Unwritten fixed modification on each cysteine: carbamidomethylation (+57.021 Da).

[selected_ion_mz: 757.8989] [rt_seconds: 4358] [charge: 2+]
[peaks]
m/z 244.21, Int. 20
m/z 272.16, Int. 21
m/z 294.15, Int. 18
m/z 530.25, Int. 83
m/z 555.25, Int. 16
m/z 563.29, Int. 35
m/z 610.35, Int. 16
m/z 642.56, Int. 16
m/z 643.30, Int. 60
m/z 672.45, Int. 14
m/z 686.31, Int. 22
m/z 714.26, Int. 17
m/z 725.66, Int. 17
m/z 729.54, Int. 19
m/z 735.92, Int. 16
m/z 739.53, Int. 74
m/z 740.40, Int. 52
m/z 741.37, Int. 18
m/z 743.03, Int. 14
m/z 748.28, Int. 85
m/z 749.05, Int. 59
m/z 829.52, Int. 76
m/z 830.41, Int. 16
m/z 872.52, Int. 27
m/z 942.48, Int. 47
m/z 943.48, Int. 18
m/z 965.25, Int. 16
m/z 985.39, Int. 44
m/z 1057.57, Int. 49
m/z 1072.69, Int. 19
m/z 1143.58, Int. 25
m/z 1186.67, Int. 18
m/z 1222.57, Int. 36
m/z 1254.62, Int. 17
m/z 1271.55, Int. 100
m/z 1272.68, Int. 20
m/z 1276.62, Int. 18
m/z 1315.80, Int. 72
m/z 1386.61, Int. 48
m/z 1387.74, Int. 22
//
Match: KAEEDLWISAQPK
Confidence: confident, 99%
Calculated monoisotopic mass: 1513.7777 Da | Mass error: +3.7 ppm | Explained intensity: 59% | Bond coverage: 11 of 12 | Protein: KIAA0040 (KIAA0040, A0A8C0M361)
Peak identities: 244.21 y2, 530.25 y5, 643.30 y6, 829.52 y7, 942.48 y8, 1057.57 y9, 1186.67 y10, 1315.80 y11, 1386.61 y12, 686.31 b6, 872.52 b7, 985.39 b8, 1072.69 b9, 1143.58 b10, 1271.55 b11, 555.25 b5-18, 1254.62 b11-17, 830.41 y7 13C, 943.48 y8 13C, 1272.68 b11 13C, 1387.74 y12 13C

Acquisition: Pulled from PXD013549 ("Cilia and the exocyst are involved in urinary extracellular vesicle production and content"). The sample derives from Canis lupus familiaris. Recorded for this sample: strain: MDCK; material: extracellular vesicles from conditioned medium; medium: MEM with 5% exosome-depleted FBS; extract: ultracentrifugation pellet, tryptic digest. Peptides were generated by digestion with trypsin. Note that the instrument was LTQ Orbitrap Elite. Fragments were measured at unit resolution, so match them within 0.5 m/z.